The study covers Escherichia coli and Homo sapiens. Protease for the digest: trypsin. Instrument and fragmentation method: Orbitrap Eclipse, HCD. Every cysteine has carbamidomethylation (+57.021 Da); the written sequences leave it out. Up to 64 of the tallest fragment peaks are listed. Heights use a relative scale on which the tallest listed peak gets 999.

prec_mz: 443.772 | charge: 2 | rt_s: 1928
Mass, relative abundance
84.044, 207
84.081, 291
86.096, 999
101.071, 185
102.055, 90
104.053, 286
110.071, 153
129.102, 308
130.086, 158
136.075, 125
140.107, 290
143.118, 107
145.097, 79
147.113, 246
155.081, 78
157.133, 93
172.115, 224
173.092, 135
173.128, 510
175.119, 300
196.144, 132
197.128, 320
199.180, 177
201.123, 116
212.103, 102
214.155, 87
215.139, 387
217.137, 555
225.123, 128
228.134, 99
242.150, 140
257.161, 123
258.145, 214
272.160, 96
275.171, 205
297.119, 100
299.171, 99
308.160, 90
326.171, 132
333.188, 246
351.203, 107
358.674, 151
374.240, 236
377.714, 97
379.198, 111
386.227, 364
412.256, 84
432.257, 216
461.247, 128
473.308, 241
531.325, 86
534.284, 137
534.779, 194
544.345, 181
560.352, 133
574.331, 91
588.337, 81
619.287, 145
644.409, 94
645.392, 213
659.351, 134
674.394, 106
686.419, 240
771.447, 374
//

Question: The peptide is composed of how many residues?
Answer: Residues: 9.

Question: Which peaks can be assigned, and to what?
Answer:
147.113 → y1
645.392 → y7
242.150 → b2
299.171 → b3
412.256 → b4
129.102 → y1-H2O
130.086 → y1-NH3
201.123 → y2-NH3
225.123 → b2-NH3
101.071 → a1
214.155 → a2
84.044 → immonium Q-NH3
84.081 → immonium K-NH3
86.096 → immonium L/I

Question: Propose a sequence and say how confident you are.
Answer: QLGLSGIAK (95%)
Looks chimeric with: MLQADPNKVSAR (3+, m/z 443.90): y1 175.119, y3 333.188, y4 432.257, y5 560.352, y6 674.394, y7 771.447